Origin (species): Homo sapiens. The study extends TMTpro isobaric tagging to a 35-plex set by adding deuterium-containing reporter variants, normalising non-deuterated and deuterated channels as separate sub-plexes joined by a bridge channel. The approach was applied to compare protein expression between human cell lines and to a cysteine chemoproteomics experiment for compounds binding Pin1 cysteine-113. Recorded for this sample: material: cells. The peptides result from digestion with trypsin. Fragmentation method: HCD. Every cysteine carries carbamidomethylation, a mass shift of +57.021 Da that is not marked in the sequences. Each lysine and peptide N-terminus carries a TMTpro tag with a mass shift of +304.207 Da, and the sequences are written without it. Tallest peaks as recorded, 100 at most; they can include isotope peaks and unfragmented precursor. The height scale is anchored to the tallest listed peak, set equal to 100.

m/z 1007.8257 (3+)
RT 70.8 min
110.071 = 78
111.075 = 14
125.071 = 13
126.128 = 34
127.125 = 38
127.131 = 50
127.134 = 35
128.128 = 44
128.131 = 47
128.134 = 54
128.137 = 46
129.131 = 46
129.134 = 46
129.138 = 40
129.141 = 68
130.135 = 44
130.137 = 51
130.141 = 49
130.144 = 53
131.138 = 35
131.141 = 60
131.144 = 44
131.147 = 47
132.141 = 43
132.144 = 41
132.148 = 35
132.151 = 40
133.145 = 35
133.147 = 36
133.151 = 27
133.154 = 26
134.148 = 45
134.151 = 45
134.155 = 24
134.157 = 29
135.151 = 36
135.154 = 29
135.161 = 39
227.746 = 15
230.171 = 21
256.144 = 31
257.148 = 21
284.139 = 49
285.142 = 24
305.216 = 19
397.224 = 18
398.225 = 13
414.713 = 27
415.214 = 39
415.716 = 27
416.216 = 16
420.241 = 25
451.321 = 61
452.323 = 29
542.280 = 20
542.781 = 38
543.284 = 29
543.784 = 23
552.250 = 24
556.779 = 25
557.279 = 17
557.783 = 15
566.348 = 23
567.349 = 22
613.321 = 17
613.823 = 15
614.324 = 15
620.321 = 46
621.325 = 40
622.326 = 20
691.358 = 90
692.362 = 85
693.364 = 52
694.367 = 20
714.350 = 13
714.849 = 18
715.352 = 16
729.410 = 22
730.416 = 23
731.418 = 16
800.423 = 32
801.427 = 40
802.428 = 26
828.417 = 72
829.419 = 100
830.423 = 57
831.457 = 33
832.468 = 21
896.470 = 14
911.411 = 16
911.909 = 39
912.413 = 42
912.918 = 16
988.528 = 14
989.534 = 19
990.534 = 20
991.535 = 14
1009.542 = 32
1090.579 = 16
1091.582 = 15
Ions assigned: H immonium 110.071 | H immonium isotope 111.075 | reporter ion 126.128 | reporter ion 127.125 | reporter ion 127.131 | reporter ion 127.134 | reporter ion 128.128 | reporter ion 128.131 | reporter ion 128.134 | reporter ion 128.137 | reporter ion 129.131 | reporter ion 129.134 | reporter ion 129.138 | reporter ion 129.141 | reporter ion 130.135 | reporter ion 130.137 | reporter ion 130.141 | reporter ion 130.144 | reporter ion 131.138 | reporter ion 131.141 | reporter ion 131.144 | reporter ion 131.147 | reporter ion 132.141 | reporter ion 132.144 | reporter ion 132.148 | reporter ion 132.151 | reporter ion 133.145 | reporter ion 133.147 | reporter ion 133.151 | reporter ion 133.154 | reporter ion 134.148 | reporter ion 134.151 | reporter ion 134.155 | reporter ion 134.157 | reporter ion 135.151 | reporter ion 135.154 | reporter ion 135.161 | tag ion 305.216 | int. PWL 397.224 | b_5^2 414.713 | b_1 420.241 | y_1 451.321 | y_1 isotope 452.323 | y_2 566.348 | b_3 620.321 | b_4 691.358 | y_3 729.410 | a_5 800.423 | b_5 828.417 | y_6 988.528
Putative IDs: {"DAEAHPWLSDYDDLTSATYDK": "confident"}
Modifications: only the fixed ones
Formula: C122[13C]14H199N27[15N]4O46
Monoisotopic mass: 3020.4537 Da
Explained intensity: 60%
Bonds covered: 8 of 20
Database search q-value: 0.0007
From protein: Peroxisomal targeting signal 1 receptor (PEX5, P50542)
Protein's organism: Homo sapiens
Observed mass: 3020.455 Da
Residues the ladder does not order: A2-E3, P6-T15, S16-T18